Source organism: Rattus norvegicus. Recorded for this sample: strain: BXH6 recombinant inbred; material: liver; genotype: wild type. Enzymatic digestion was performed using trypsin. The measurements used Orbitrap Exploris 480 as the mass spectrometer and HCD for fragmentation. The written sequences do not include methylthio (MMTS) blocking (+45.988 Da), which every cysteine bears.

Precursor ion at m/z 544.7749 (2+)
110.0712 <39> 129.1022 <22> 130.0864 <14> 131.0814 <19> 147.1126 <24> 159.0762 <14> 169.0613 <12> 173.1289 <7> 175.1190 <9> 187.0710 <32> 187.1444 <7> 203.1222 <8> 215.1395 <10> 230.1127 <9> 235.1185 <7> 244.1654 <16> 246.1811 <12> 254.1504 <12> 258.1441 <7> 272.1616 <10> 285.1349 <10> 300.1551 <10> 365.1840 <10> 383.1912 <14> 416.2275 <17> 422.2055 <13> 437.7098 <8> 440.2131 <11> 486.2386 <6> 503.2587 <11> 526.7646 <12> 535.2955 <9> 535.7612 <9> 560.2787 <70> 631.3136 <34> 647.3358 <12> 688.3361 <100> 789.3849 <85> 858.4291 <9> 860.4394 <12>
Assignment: EGLTGAGSGPSR
Estimated confidence: 99%
Modifications: none
Elemental formula: C43H73N15O18
Intensity explained: 62%
Bonds covered: 8 of 11
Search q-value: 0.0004
Stretches of unproven order: E1-G2, G9-S11
Annotated peaks:
* 159.0762 = a2
* 169.0613 = b2-H2O
* 175.1190 = y1
* 187.0710 = b2
* 187.1444 = int LT-CO
* 215.1395 = int LT
* 230.1127 = int TGA
* 272.1616 = a3
* 300.1551 = b3
* 383.1912 = b4-H2O
* 416.2275 = y4
* 440.2131 = b5-H2O
* 503.2587 = y5
* 535.7612 = precursor-H2O(2+)
* 560.2787 = y6
* 631.3136 = y7
* 688.3361 = y8
* 789.3849 = y9